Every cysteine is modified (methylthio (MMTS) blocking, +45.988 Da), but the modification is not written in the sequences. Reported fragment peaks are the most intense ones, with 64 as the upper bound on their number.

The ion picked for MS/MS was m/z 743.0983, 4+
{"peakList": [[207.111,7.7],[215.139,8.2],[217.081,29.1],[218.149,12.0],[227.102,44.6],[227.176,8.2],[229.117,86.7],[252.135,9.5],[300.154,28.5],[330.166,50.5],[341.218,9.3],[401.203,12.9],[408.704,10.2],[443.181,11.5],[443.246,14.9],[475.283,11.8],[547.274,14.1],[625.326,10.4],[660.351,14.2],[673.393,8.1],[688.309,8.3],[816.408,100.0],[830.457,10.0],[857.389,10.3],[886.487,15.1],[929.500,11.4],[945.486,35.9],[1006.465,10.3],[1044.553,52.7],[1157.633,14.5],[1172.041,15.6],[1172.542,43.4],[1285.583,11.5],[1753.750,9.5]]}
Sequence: DIATPETDDSIYDRDWFLPEDKEAK (90%)
Mods: none; Chemical formula: C131H193N31O48; Calculated monoisotopic mass: 2968.3614 Da; Mass error: +0.9 ppm; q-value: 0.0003; Source protein: Glutamate--cysteine ligase (GSH1, P32477); Residues: 221-245; Species: Saccharomyces cerevisiae; Precursor neutral mass: 2968.364 Da
Annotated peaks: 217.081 -> int. TD; 218.149 -> y2; 227.102 -> int. PE; 229.117 -> b2; 300.154 -> b3; 330.166 -> y3-NH3; 401.203 -> b4; 408.704 -> y7 2+; 475.283 -> y4; 816.408 -> y7; 929.500 -> y8; 1172.041 -> y19 2+

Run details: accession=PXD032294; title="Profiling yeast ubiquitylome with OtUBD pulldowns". The sample is from Saccharomyces cerevisiae. Sample details: material: whole cell lysate, affinity pulldown eluate; medium: YPD; time: mid-exponential phase. Digestion was done with trypsin. Source instrument: Q Exactive.